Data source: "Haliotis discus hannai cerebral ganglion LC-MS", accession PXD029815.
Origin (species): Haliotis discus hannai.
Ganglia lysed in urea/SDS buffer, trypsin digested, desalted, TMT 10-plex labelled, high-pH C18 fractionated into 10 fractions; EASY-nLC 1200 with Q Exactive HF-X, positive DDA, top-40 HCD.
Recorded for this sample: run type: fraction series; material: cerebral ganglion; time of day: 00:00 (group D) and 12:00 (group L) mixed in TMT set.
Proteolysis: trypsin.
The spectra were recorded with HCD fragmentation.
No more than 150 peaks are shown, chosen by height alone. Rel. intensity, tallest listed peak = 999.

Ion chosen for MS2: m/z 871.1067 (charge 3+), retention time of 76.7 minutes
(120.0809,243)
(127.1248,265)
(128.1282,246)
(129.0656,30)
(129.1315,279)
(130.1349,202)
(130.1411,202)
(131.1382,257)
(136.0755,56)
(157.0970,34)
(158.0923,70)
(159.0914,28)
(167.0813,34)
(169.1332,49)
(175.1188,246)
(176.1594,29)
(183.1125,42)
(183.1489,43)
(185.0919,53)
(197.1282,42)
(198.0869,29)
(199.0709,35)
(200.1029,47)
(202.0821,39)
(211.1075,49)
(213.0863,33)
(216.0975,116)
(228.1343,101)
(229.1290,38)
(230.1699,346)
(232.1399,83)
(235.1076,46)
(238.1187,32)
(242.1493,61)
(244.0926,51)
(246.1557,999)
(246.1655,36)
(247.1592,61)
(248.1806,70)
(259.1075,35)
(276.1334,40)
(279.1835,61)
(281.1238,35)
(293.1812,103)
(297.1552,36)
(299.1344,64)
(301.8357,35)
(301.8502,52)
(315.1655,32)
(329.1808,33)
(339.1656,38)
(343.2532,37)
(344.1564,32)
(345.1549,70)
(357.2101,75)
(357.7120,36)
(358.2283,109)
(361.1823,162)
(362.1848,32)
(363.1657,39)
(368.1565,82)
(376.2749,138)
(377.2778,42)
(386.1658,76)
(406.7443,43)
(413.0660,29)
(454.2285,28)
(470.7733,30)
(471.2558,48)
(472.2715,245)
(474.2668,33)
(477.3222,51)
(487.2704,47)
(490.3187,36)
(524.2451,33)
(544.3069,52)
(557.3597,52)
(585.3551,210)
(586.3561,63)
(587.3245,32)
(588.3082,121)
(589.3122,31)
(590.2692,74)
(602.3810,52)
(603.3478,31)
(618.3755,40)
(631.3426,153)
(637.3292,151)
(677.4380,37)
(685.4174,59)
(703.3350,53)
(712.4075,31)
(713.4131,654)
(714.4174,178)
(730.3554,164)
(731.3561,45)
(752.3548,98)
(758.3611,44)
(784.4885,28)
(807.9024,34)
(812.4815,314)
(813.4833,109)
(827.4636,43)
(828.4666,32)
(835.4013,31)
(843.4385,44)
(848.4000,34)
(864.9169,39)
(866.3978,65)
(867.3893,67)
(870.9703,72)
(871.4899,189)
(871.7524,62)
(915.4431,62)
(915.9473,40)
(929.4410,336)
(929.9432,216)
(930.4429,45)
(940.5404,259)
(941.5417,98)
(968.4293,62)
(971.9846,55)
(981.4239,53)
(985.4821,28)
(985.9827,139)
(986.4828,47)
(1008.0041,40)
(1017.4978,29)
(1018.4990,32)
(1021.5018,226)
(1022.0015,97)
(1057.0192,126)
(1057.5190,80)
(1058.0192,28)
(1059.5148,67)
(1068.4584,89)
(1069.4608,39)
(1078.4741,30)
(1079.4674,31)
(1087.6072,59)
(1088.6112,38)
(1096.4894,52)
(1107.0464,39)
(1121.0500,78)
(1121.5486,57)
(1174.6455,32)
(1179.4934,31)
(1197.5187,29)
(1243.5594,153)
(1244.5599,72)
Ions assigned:
  120.0809 immonium F
  127.1248 reporter ion
  128.1282 reporter ion
  129.1315 reporter ion
  130.1349 reporter ion
  130.1411 reporter ion
  131.1382 reporter ion
  136.0755 immonium Y
  158.0923 y1-17
  175.1188 y1
  198.0869 internal SQ-18
  216.0975 internal SQ
  228.1343 internal NL
  229.1290 y2-17
  230.1699 whole tag
  235.1076 internal FS
  242.1493 internal LQ
  246.1557 y2
  247.1592 y2 13C
  276.1334 internal QF
  329.1808 internal SQL
  344.1564 y3-17
  345.1549 internal QFS-18
  358.2283 b1
  361.1823 y3
  362.1848 y3 13C
  363.1657 internal QFS
  472.2715 b2
  474.2668 y4
  557.3597 a3
  585.3551 b3
  586.3561 b3 13C
  588.3082 y5
  589.3122 y5 13C
  685.4174 a4
  703.3350 y6
  713.4131 b4
  714.4174 b4 13C
  784.4885 a5
  812.4815 b5
  813.4833 b5 13C
  866.3978 y7
  940.5404 b6
  941.5417 b6 13C
  981.4239 y8
  1068.4584 y9
  1069.4608 y9 13C
  1087.6072 b7
  1088.6112 b7 13C
  1174.6455 b8
  1179.4934 y10-17
Top hit: (tmt)-QNLQVQFSQLQSDYDNLN(deam)AR
Estimated confidence: 99%
Modifications: a TMT 6/10/11-plex tag on the N-terminus and deamidation on N18 | Molecular formula: C109[13C]4H176N31[15N]O39 | Calculated monoisotopic mass: 2610.2877 Da | Precursor error: +4.0 ppm | Share of listed intensity explained: 54% | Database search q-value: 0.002 | Source protein: Paramyosin (A0A286QYA2)